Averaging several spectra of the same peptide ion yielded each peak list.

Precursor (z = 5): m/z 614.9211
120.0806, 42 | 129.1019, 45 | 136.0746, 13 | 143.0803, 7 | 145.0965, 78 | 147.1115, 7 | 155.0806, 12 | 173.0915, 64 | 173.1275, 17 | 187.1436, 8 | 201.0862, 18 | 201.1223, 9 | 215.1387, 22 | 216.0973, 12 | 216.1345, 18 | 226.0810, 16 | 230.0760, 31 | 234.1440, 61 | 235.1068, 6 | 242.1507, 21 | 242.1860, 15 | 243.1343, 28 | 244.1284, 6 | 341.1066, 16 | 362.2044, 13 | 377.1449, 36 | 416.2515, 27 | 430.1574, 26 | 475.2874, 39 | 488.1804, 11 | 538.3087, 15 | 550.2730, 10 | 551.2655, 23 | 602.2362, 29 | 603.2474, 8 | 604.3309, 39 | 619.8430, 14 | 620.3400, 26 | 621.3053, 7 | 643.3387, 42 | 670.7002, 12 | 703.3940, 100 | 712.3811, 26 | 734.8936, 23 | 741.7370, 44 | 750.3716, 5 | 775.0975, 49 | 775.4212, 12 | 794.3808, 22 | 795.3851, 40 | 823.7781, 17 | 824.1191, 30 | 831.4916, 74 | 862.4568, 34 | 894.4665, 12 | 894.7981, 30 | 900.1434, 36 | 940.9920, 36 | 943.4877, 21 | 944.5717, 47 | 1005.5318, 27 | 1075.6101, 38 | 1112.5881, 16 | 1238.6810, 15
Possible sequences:
1) TAAENDFVTLKKDVDNAYMIKVELQSK: almost certain
Modified residues: none
Elemental formula: C135H220N34O45S
Cleavages seen: 17 of 26
Protein: Keratin, type II cytoskeletal 2 epidermal (KRT2, P35908)
Protein's organism: Homo sapiens
Residues the ladder does not order: T1-A2, N5-D6, F7-V8, T9-K11, K12-D15, N16-A17
Matched peaks:
120.0806, 42 immonium F | 129.1019, 45 y1-H2O | 136.0746, 13 immonium Y | 143.0803, 7 int(AA) | 145.0965, 78 a2 | 147.1115, 7 y1 | 155.0806, 12 b2-H2O | 173.0915, 64 b2 | 173.1275, 17 int(VT-CO) | 187.1436, 8 int(TL-CO) | 201.0862, 18 int(AE) | 201.1223, 9 int(VT) | 215.1387, 22 int(TL) | 216.0973, 12 int(QS) | 216.1345, 18 a3 | 226.0810, 16 ? | 230.0760, 31 int(ND) | 234.1440, 61 y2 | 235.1068, 6 int(AY) | 242.1507, 21 int(LQ) | 242.1860, 15 int(LK) | 243.1343, 28 int(EL) | 244.1284, 6 b3 | 341.1066, 16 ? | 362.2044, 13 y3 | 377.1449, 36 int(NDF) | 416.2515, 27 y7++ | 430.1574, 26 int(AEND) | 475.2874, 39 y4 | 488.1804, 11 ? | 538.3087, 15 y9++ | 550.2730, 10 ? | 551.2655, 23 ? | 602.2362, 29 b6 | 603.2474, 8 b6 isotope | 604.3309, 39 y5 | 619.8430, 14 y10++ | 620.3400, 26 ? | 621.3053, 7 ? | 643.3387, 42 ? | 670.7002, 12 ? | 703.3940, 100 y6 | 712.3811, 26 y12++ | 734.8936, 23 ? | 741.7370, 44 y19+++ | 750.3716, 5 ? | 775.0975, 49 ? | 775.4212, 12 ? | 794.3808, 22 ? | 795.3851, 40 ? | 823.7781, 17 y21+++ | 824.1191, 30 y21+++ isotope | 831.4916, 74 y7 | 862.4568, 34 ? | 894.4665, 12 ? | 894.7981, 30 ? | 900.1434, 36 y23+++ | 940.9920, 36 y16++ | 943.4877, 21 ? | 944.5717, 47 y8 | 1005.5318, 27 ? | 1075.6101, 38 y9 | 1112.5881, 16 ? | 1238.6810, 15 y10

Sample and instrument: Species: Homo sapiens. Frag. method: HCD.